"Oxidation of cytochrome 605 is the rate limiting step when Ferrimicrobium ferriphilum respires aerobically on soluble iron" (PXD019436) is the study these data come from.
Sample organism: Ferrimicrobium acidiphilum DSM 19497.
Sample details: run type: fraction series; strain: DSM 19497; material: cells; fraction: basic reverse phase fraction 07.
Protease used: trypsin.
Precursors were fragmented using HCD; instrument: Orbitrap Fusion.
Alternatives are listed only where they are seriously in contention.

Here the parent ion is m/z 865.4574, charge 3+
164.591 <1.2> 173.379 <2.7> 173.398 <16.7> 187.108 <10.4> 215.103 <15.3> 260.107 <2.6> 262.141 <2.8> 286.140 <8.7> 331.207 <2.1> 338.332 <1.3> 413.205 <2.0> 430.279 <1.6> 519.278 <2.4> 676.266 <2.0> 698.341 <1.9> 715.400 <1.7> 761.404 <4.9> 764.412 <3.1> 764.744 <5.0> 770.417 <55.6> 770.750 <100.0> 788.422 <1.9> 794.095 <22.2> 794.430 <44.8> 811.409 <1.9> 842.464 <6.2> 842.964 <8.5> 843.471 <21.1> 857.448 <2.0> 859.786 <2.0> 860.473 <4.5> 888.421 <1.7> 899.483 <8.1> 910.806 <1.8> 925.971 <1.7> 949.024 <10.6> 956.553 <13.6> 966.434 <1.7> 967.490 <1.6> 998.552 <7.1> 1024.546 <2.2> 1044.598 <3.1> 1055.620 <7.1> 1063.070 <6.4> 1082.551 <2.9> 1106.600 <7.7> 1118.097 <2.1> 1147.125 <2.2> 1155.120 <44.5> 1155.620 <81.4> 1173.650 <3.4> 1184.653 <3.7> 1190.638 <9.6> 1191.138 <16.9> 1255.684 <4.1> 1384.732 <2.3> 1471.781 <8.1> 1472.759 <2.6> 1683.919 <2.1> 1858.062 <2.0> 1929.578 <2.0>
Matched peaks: 262.14 (y2), 519.28 (y4), 761.40 (y6), 860.47 (y7), 1044.60 (y9), 1173.65 (y10), 1683.92 (y15), 842.46 (y15^2), 899.48 (y16^2), 949.02 (y17^2), 998.55 (y18^2), 1063.07 (y19^2), 1106.60 (y20^2), 1155.12 (y21^2), 770.42 (y21^3), 1190.64 (y22^2), 794.10 (y22^3), 215.10 (b2), 286.14 (b3), 698.34 (b7), 811.41 (b16^2), 1155.62 (y10-18), 187.11 (a2), 859.79 (precursor-17^3), 413.21 (int(PSEV)), 770.75 (y21^3 13C), 794.43 (y22^3 13C), 842.96 (y15^2 13C), 1191.14 (y22^2 13C)
Peptide candidates:
- DVAPSEVVNPGDKIEALVLQ(deam)KEDK (confidence 95%)
Modifications: deamidation on Q20 | Calculated monoisotopic mass: 2593.3487 Da | Share of listed intensity explained: 79% | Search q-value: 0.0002 | Neutral mass: 2593.350 Da | Residues the ladder does not order: D1-V2, P10-I14, L19-Q20, K21-E22, D23-K24